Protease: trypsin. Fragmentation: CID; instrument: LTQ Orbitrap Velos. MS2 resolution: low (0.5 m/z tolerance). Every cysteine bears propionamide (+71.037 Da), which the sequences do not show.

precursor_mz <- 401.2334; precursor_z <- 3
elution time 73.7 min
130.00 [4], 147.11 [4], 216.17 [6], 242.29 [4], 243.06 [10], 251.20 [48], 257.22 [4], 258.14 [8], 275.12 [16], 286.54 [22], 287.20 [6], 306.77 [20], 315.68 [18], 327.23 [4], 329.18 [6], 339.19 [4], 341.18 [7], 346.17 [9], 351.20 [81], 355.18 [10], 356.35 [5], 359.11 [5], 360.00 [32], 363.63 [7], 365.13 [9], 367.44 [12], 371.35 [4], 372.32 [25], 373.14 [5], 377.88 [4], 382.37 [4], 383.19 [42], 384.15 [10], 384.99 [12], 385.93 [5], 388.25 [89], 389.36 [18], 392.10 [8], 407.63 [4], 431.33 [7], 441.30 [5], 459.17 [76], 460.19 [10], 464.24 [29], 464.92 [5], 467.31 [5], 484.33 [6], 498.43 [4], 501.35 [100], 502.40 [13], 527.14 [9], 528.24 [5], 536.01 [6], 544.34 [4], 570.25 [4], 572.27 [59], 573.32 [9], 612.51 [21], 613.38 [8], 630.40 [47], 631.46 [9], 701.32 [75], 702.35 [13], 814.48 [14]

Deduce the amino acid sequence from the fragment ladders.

The precursor ion (m/z 401.2334, charge 3+) has a neutral mass of 1200.678 Da.

y-ion ladder, read starting at the C-terminus, from H2O plus a proton (19.018):
y1 147.11: +128.09 = K/Q
y2 275.12: +128.01 = K/Q
y3 388.25: +113.13 = L/I
y4 501.35: +113.10 = L/I
y5 630.40: +129.05 = E
Step from the last y ion to MH+: 571.29 = a gap (residues unknown)

For the b series, read from the N-terminus and start from a proton (1.007):
b 346.17: +345.16 = a gap (residues unknown)
b 459.17: +113.00 = L/I
b 572.27: +113.10 = L/I
b 701.32: +129.05 = E
b 814.48: +113.16 = L/I
From the last b ion up to MH+ less water: 369.20 = a gap (residues unknown)

What the steps support is <345.16>LLELL(K/Q)(K/Q); they leave the rest open. Any L could be I.

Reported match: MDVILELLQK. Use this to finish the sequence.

Gap 345.16 -> MDV (345.136)
Total: 1200.679 Da calculated, 1200.678 Da from the precursor.

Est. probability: 99%
Marked peaks: y4 501.35, y3 388.25, b6 2+ 351.20, b4 459.17, b6 701.32, b5 572.27, y4 2+ 251.20, y5 630.40, b8 2+ 464.24, y6 2+ 372.32, b5 2+ 286.54, y5-H2O 2+ 306.77, y5 2+ 315.68, y3 iso1 389.36, y2 275.12, b7 814.48, b6 iso1 702.35, y4 iso1 502.40, b4 iso1 460.19, b3 346.17, b5 iso1 573.32, y5 iso1 631.46, y2-NH3 258.14, y9 2+ 536.01, y4-NH3 484.33, y1 147.11, y2-H2O 257.22